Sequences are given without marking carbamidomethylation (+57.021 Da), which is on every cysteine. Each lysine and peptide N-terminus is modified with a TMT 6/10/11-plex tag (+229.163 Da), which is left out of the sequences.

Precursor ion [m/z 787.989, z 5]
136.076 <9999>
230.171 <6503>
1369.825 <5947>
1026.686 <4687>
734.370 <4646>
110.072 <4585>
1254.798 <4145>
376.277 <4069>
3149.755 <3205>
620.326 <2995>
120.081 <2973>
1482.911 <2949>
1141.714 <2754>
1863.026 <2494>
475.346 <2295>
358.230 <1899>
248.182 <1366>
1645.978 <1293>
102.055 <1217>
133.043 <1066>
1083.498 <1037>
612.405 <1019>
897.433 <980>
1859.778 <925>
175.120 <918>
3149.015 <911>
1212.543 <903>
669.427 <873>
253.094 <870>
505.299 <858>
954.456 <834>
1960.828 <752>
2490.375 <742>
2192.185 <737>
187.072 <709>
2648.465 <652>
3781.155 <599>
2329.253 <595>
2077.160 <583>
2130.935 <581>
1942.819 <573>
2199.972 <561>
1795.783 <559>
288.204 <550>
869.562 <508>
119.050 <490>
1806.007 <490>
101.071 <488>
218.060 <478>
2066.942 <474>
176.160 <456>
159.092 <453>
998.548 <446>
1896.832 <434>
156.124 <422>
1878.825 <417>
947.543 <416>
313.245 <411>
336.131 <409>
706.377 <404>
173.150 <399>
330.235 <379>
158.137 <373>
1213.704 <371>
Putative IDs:
* QFDNYGEEFTM[+15.9949]HDTIGCYLDIDKGHVK 0.98
Chemical formula: C166[13C]12H266N39[15N]3O54S2
Monoisotopic mass: 3934.9115 Da
Protein: ATP-dependent RNA helicase DDX1 (DDX1, Q92499)
Position in protein: 178-204
Species: Homo sapiens
Observed mass: 3934.909 Da
Peak labels:
y1: 376.277
y2: 475.346
y3: 612.405
y4: 669.427
y5: 1026.686
y6: 1141.714
y7: 1254.798
y8: 1369.825
y9: 1482.911
y10: 1645.978
y11: 1806.007
y12: 1863.026
y14: 2077.160
y15: 2192.185
y16: 2329.253
b1: 358.230
b2: 505.299
b3: 620.326
b4: 734.370
b5: 897.433
b6: 954.456
b7: 1083.498
b8: 1212.543
b13: 1859.778
b14: 1960.828
b16: 2130.935
b13-CH4SO: 1795.783
b14-CH4SO: 1896.832
b14-H2O: 1942.819
b16-CH4SO: 2066.942
a1: 330.235
a4: 706.377
GE internal: 187.072
GC internal: 218.060
HD internal: 253.094
imm(Q): 101.071
imm(E): 102.055
imm(H): 110.072
imm(F): 120.081
imm(C(cam)): 133.043
imm(Y): 136.076
whole tag: 230.171

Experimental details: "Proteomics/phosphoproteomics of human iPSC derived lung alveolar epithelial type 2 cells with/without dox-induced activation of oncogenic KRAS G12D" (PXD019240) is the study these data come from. Material from Homo sapiens was analysed. Recorded for this sample: strain: iPSC line with NKX2-1 GFP and SFTPC tdTomato reporters; material: iPSC-derived alveolar epithelial type 2 cells; genotype: doxycycline-inducible KRAS G12D in AAVS1; extract: whole proteome; tmt mix: doxycycline vs vehicle. The proteins were cleaved with trypsin. Acquired on Q Exactive HF-X. These are deconvoluted peaks, so an ion of higher charge, the precursor included, can appear at its 1+ m/z.